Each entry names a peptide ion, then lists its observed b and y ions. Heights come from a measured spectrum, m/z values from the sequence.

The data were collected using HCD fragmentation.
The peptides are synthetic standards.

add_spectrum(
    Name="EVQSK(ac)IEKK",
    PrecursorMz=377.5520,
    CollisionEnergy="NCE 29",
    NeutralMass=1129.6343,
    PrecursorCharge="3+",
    mass=[147.113, 229.118, 259.171, 275.208, 344.224, 387.740, 404.250, 451.769, 501.303, 517.334, 687.440, 774.472],
    int=[669, 20, 50, 709, 320, 999, 340, 180, 40, 609, 140, 170],
    assignment=["y(1)", "b(2)", "y(4)²⁺", "y(2)", "y(5)²⁺", "y(6)²⁺", "y(3)", "y(7)²⁺", "y(8)²⁺", "y(4)", "y(5)", "y(6)"]
)

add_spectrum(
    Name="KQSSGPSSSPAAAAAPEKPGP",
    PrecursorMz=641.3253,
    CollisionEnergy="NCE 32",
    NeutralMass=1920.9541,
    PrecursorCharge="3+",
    mass=[116.071, 173.092, 257.161, 270.145, 312.671, 336.669, 344.193, 348.190, 398.240, 423.701, 431.225, 472.228, 488.246, 507.746, 527.282, 538.790, 543.265, 578.783, 585.299, 614.302, 624.335, 649.820, 672.331, 695.372, 759.363, 766.409, 837.446, 846.395, 908.484, 979.521, 1014.485, 1076.573, 1085.522, 1156.559, 1227.596, 1298.634],
    int=[50, 70, 30, 430, 529, 10, 30, 80, 150, 20, 30, 50, 50, 190, 70, 30, 290, 290, 10, 110, 999, 20, 50, 300, 50, 200, 110, 150, 40, 20, 70, 20, 50, 30, 10, 10],
    assignment=["y(1)", "y(2)", "b(2)", "y(3)", "y(6)²⁺", "b(7)²⁺", "b(3)", "y(7)²⁺", "y(4)", "b(9)²⁺", "b(4)", "b(10)²⁺", "b(5)", "b(11)²⁺", "y(5)", "y(12)²⁺", "b(12)²⁺", "b(13)²⁺", "b(6)", "b(14)²⁺", "y(6)", "b(15)²⁺", "b(7)", "y(7)", "b(8)", "y(8)", "y(9)", "b(9)", "y(10)", "y(11)", "b(11)", "y(12)", "b(12)", "b(13)", "b(14)", "b(15)"]
)

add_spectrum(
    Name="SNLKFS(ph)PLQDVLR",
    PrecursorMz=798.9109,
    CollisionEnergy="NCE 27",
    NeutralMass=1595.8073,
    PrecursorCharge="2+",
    mass=[175.119, 202.082, 288.203, 315.166, 387.271, 502.298, 590.330, 641.831, 698.373, 840.494, 1007.492, 1154.561, 1422.703],
    int=[370, 340, 110, 460, 230, 170, 340, 410, 380, 999, 450, 739, 120],
    assignment=["y(1)", "b(2)", "y(2)", "b(3)", "y(3)", "y(4)", "b(5)", "y(10)²⁺", "y(11)²⁺", "y(7)", "y(8)", "y(9)", "b(12)"]
)

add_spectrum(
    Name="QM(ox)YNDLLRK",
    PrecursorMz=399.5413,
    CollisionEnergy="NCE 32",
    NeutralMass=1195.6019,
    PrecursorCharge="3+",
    mass=[147.113, 208.653, 265.195, 276.101, 303.214, 322.708, 379.730, 416.298, 461.261, 525.755, 529.382, 534.779, 553.208, 644.409, 668.234, 758.452, 921.515],
    int=[90, 50, 330, 50, 260, 50, 170, 999, 300, 20, 330, 20, 10, 350, 20, 250, 30],
    assignment=["y(1)", "y(3)²⁺", "y(4)²⁺", "b(2)", "y(2)", "y(5)²⁺", "y(6)²⁺", "y(3)", "y(7)²⁺", "b(8)²⁺", "y(4)", "y(8)²⁺", "b(4)", "y(5)", "b(5)", "y(6)", "y(7)"]
)

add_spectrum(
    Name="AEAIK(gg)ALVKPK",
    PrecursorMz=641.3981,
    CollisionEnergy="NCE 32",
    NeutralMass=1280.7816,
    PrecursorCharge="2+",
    mass=[147.113, 201.087, 244.166, 272.124, 314.177, 328.229, 372.261, 385.208, 449.298, 471.329, 505.840, 541.358, 568.345, 605.880, 627.346, 655.450, 698.383, 811.467, 897.588, 910.536, 1010.672, 1081.709],
    int=[200, 509, 999, 779, 110, 80, 569, 130, 170, 180, 350, 679, 30, 70, 100, 699, 110, 160, 709, 220, 240, 310],
    assignment=["y(1)", "b(2)", "y(2)", "b(3)", "b(5)²⁺", "y(6)²⁺", "y(3)", "b(4)", "y(7)²⁺", "y(4)", "y(8)²⁺", "y(9)²⁺", "b(10)²⁺", "y(10)²⁺", "b(5)", "y(6)", "b(6)", "b(7)", "y(7)", "b(8)", "y(8)", "y(9)"]
)

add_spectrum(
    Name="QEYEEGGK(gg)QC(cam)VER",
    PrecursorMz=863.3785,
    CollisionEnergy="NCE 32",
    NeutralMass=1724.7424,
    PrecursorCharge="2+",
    mass=[175.119, 258.108, 304.162, 403.230, 421.172, 563.261, 691.319, 933.457, 990.479, 1047.500, 1176.543, 1305.585, 1468.649],
    int=[210, 190, 120, 140, 130, 220, 230, 130, 280, 999, 629, 370, 320],
    assignment=["y(1)", "b(2)", "y(2)", "y(3)", "b(3)", "y(4)", "y(5)", "y(6)", "y(7)", "y(8)", "y(9)", "y(10)", "y(11)"]
)

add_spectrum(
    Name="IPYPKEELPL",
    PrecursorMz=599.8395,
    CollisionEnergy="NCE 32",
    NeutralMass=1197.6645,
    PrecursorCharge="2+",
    mass=[132.102, 211.144, 229.155, 342.239, 374.207, 429.224, 485.766, 534.292, 543.297, 599.355, 728.419, 825.472, 857.440, 970.524, 988.535, 1085.588],
    int=[80, 110, 999, 30, 30, 20, 20, 50, 100, 50, 30, 300, 370, 250, 60, 40],
    assignment=["y(1)", "b(2)", "y(2)", "y(3)", "b(3)", "b(7)²⁺", "b(8)²⁺", "b(9)²⁺", "y(9)²⁺", "b(5)", "y(6)", "y(7)", "b(7)", "b(8)", "y(8)", "y(9)"]
)

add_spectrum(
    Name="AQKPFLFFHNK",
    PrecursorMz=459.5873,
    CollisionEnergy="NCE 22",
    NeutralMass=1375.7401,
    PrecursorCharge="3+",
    mass=[110.071, 147.113, 199.611, 200.103, 261.156, 273.145, 286.663, 328.198, 343.205, 346.679, 398.215, 403.221, 416.739, 476.756, 490.274, 525.282, 545.283, 558.803, 572.319, 589.329, 615.825, 653.359, 685.403, 692.352, 805.436, 832.472, 952.504, 979.540, 1049.557],
    int=[40, 40, 20, 340, 180, 110, 30, 30, 120, 360, 270, 80, 50, 30, 20, 639, 609, 60, 250, 999, 40, 110, 310, 639, 100, 80, 30, 20, 90],
    assignment=["immonium H", "y(1)", "y(3)²⁺", "b(2)", "y(2)", "y(4)²⁺", "b(5)²⁺", "b(3)", "b(6)²⁺", "y(5)²⁺", "y(3)", "y(6)²⁺", "b(7)²⁺", "y(7)²⁺", "b(8)²⁺", "y(8)²⁺", "y(4)", "b(9)²⁺", "b(5)", "y(9)²⁺", "b(10)²⁺", "y(10)²⁺", "b(6)", "y(5)", "y(6)", "b(7)", "y(7)", "b(8)", "y(8)"]
)

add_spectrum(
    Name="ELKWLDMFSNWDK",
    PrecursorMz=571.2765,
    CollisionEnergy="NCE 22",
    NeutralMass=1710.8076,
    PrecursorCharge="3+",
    mass=[147.113, 243.134, 262.140, 325.151, 393.213, 398.685, 448.219, 458.733, 464.205, 521.719, 532.268, 562.262, 649.294, 670.392, 735.348, 785.419, 791.890, 796.362, 916.460, 927.403, 1042.430],
    int=[30, 10, 40, 70, 20, 290, 50, 30, 160, 20, 30, 170, 999, 30, 110, 170, 20, 649, 110, 130, 40],
    assignment=["y(1)", "b(2)", "y(2)", "y(5)²⁺", "b(6)²⁺", "y(6)²⁺", "y(3)", "b(7)²⁺", "y(7)²⁺", "y(8)²⁺", "b(8)²⁺", "y(4)", "y(5)", "b(5)", "y(11)²⁺", "b(6)", "y(12)²⁺", "y(6)", "b(7)", "y(7)", "y(8)"]
)

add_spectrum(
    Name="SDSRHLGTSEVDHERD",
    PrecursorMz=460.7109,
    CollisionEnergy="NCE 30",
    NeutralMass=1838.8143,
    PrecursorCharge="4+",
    mass=[203.066, 278.627, 290.146, 292.133, 336.141, 348.675, 377.186, 385.675, 419.188, 419.862, 427.709, 446.199, 450.196, 465.548, 471.225, 474.552, 493.712, 517.582, 535.747, 544.236, 546.592, 556.247, 572.747, 583.258, 584.935, 585.281, 629.289, 642.794, 671.274, 696.342, 753.364, 770.343, 899.385, 986.417, 1144.487],
    int=[120, 659, 140, 310, 210, 200, 160, 170, 420, 60, 180, 250, 70, 80, 130, 30, 350, 40, 480, 290, 529, 549, 999, 839, 330, 330, 140, 230, 619, 50, 30, 240, 110, 100, 30],
    assignment=["b(2)", "y(4)²⁺", "y(2)", "b(5)²⁺", "y(5)²⁺", "b(6)²⁺", "b(7)²⁺", "y(6)²⁺", "y(3)", "y(11)³⁺", "b(8)²⁺", "b(4)", "y(7)²⁺", "y(12)³⁺", "b(9)²⁺", "b(13)³⁺", "y(8)²⁺", "y(13)³⁺", "b(10)²⁺", "y(9)²⁺", "y(14)³⁺", "y(4)", "y(10)²⁺", "b(5)", "y(15)³⁺", "b(11)²⁺", "y(11)²⁺", "b(12)²⁺", "y(5)", "b(6)", "b(7)", "y(6)", "y(7)", "y(8)", "y(10)"]
)

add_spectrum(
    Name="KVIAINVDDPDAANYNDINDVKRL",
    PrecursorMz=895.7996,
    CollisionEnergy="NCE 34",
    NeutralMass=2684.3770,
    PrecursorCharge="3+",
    mass=[228.171, 288.203, 341.255, 369.747, 372.722, 412.292, 416.298, 429.264, 515.366, 525.376, 543.799, 590.814, 625.330, 626.333, 630.393, 639.419, 682.352, 717.870, 738.487, 744.436, 753.389, 853.514, 857.520, 859.429, 916.942, 968.541, 972.547, 974.456, 1081.011, 1086.590, 1180.621, 1249.654, 1251.658, 1322.695, 1363.696, 1434.734, 1436.738],
    int=[321, 566, 585, 57, 94, 528, 358, 151, 830, 792, 113, 113, 170, 151, 302, 283, 170, 94, 340, 961, 75, 264, 848, 566, 75, 905, 660, 132, 94, 999, 207, 377, 170, 75, 321, 132, 94],
    assignment=["b(2)", "y(2)", "b(3)", "b(7)²⁺", "y(6)²⁺", "b(4)", "y(3)", "y(7)²⁺", "y(4)", "b(5)", "y(9)²⁺", "b(11)²⁺", "y(10)²⁺", "b(12)²⁺", "y(5)", "b(6)", "y(11)²⁺", "y(12)²⁺", "b(7)", "y(6)", "y(13)²⁺", "b(8)", "y(7)", "y(15)²⁺", "y(16)²⁺", "b(9)", "y(8)", "y(17)²⁺", "y(19)²⁺", "y(9)", "b(11)", "y(10)", "b(12)", "b(13)", "y(11)", "y(12)", "b(14)"]
)

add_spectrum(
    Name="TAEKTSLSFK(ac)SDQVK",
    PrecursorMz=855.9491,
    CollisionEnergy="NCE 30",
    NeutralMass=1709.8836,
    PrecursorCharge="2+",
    mass=[147.113, 173.092, 246.181, 302.135, 374.240, 430.230, 489.267, 531.277, 576.299, 618.309, 705.385, 731.393, 746.404, 769.907, 805.425, 818.425, 893.473, 965.494, 980.505, 1093.589, 1135.599, 1180.621, 1281.668, 1337.658, 1409.763],
    int=[270, 480, 160, 360, 210, 160, 170, 460, 430, 150, 470, 260, 360, 290, 100, 60, 320, 100, 929, 320, 120, 909, 999, 50, 50],
    assignment=["y(1)", "b(2)", "y(2)", "b(3)", "y(3)", "b(4)", "y(4)", "b(5)", "y(5)", "b(6)", "y(12)²⁺", "b(7)", "y(6)", "y(13)²⁺", "y(14)²⁺", "b(8)", "y(7)", "b(9)", "y(8)", "y(9)", "b(10)", "y(10)", "y(11)", "b(12)", "y(12)"]
)

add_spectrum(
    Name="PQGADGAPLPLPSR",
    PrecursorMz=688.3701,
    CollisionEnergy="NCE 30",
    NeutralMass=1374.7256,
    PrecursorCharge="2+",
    mass=[175.119, 226.119, 262.151, 283.140, 354.177, 359.204, 390.242, 469.204, 472.288, 526.226, 569.341, 597.263, 639.844, 682.425, 694.315, 779.477, 807.400, 850.515, 907.536, 1017.536, 1022.563, 1093.600, 1150.621, 1278.680],
    int=[40, 529, 20, 150, 160, 260, 20, 280, 20, 30, 370, 160, 40, 40, 10, 999, 80, 90, 480, 40, 260, 90, 799, 60],
    assignment=["y(1)", "b(2)", "y(2)", "b(3)", "b(4)", "y(3)", "y(7)²⁺", "b(5)", "y(4)", "b(6)", "y(5)", "b(7)", "y(13)²⁺", "y(6)", "b(8)", "y(7)", "b(9)", "y(8)", "y(9)", "b(11)", "y(10)", "y(11)", "y(12)", "y(13)"]
)

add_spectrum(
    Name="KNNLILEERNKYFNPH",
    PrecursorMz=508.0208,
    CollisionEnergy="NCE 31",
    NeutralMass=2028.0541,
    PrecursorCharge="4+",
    mass=[156.077, 243.145, 253.130, 292.182, 339.156, 357.188, 359.186, 367.172, 402.200, 470.272, 482.909, 505.947, 514.241, 520.604, 538.275, 558.298, 583.356, 596.313, 602.797, 625.336, 634.327, 667.318, 676.886, 677.304, 723.860, 780.402, 836.944],
    int=[509, 110, 569, 10, 40, 150, 20, 70, 100, 609, 140, 20, 200, 70, 20, 70, 170, 80, 210, 130, 20, 460, 40, 50, 999, 190, 30],
    assignment=["y(1)", "b(2)", "y(2)", "b(5)²⁺", "y(5)²⁺", "b(3)", "y(8)³⁺", "y(3)", "y(9)³⁺", "b(4)", "y(11)³⁺", "b(12)³⁺", "y(4)", "y(12)³⁺", "y(8)²⁺", "y(13)³⁺", "b(5)", "y(14)³⁺", "y(9)²⁺", "b(15)³⁺", "y(15)³⁺", "y(10)²⁺", "b(11)²⁺", "y(5)", "y(11)²⁺", "y(12)²⁺", "y(13)²⁺"]
)